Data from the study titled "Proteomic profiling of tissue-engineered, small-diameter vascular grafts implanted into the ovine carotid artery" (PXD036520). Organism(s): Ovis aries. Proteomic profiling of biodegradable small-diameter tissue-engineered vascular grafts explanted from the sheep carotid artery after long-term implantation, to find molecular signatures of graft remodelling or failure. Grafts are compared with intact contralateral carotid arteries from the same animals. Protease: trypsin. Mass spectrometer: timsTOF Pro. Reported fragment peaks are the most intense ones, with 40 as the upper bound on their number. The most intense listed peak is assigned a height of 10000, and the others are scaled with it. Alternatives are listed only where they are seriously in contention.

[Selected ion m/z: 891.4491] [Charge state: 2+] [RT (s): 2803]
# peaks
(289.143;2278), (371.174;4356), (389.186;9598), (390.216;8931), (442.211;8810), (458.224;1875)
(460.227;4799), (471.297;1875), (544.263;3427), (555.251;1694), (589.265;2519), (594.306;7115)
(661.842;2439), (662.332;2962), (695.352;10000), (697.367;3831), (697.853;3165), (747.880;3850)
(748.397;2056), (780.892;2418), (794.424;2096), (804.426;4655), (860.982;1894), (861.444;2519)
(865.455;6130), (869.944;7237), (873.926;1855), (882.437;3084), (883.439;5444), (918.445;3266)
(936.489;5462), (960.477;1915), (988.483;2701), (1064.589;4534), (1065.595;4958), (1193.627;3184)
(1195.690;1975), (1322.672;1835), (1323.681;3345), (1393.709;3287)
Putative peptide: (carb)-MLTAEEKAAVTGFWGK (90%)
Mods: carbamylation on the N-terminus
Calculated mass: 1780.8818 Da
Precursor error: +1.0 ppm
Bond coverage: 12 of 15
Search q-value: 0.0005
Measured neutral mass: 1780.884 Da
Stretches of unproven order: G12-F13, W14-K16
Marked peaks: y6 (695.352) | b3 (389.186) | y3 (390.216) | b4-H2O (442.211) | y5 (594.306) | y8 (865.455) | y9 (936.489) | y10 13C (1065.595) | b4 (460.227) | y15++ (804.426) | y10 (1064.589) | b3-H2O (371.174) | y14++ (747.880) | y13++ (697.367) | y13 (1393.709) | y11 (1193.627) | prec-H2O++ (882.437) | b9 (988.483) | b5 (589.265) | y12++ (661.842) | b14-H2O++ (780.892) | y7 (794.424) | a9 (960.477) | int. AEEK (458.224) | y12 (1322.672)